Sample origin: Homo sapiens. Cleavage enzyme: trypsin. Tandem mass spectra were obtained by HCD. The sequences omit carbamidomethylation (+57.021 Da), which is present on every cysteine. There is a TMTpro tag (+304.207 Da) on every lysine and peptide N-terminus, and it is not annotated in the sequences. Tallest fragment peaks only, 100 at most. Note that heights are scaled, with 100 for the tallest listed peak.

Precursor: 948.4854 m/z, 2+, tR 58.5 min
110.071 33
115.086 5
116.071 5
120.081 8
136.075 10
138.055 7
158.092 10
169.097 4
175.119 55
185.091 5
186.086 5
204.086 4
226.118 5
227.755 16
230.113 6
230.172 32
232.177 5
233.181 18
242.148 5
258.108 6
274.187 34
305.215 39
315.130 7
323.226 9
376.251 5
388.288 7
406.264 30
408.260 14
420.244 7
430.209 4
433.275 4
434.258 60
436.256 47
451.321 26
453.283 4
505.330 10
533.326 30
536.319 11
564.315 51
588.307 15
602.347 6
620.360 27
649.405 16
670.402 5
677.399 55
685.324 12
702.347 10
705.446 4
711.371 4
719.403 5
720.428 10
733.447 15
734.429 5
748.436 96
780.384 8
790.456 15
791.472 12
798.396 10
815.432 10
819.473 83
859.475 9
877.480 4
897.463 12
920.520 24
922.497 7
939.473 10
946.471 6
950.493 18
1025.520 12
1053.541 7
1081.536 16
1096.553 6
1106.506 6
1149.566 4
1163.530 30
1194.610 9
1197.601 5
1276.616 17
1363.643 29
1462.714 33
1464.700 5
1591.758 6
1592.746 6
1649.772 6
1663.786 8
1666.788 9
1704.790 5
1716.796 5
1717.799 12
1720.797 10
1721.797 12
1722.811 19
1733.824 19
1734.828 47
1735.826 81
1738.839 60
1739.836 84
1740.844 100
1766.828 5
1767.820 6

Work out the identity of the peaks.
m/z 158.092: y1-NH3
m/z 175.119: y1
m/z 274.187: y2
m/z 305.215: intact tag
m/z 315.130: internal-GQE
m/z 406.264: a1
m/z 434.258: b1
m/z 505.330: a2
m/z 533.326: b2
m/z 588.307: y5
m/z 602.347: b3-H2O
m/z 620.360: b3
m/z 685.324: y6-NH3
m/z 702.347: y6
m/z 705.446: a4
m/z 733.447: b4
m/z 790.456: b5
m/z 798.396: y7-NH3
m/z 815.432: y7
m/z 922.497: a6
m/z 939.473: parent-H2O 2+
m/z 946.471: y8
m/z 950.493: b6
m/z 1053.541: a7
m/z 1081.536: b7
m/z 1106.506: y9
m/z 1163.530: y10
m/z 1194.610: b8
m/z 1276.616: y11
m/z 1363.643: y12
m/z 1462.714: y13

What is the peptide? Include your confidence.
1. EVSLGCMLNGQEVR	99%

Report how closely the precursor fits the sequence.
-0.2 ppm, based on a calculated m/z of 948.4856.

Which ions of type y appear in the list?
y1, y2, y5, y6, y7, y8, y9, y10, y11, y12 and y13.

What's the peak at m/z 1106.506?
The peak at m/z 1106.506 is y9: the last 9 residues (CMLNGQEVR), charge 1+.

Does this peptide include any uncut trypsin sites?
No missed sites.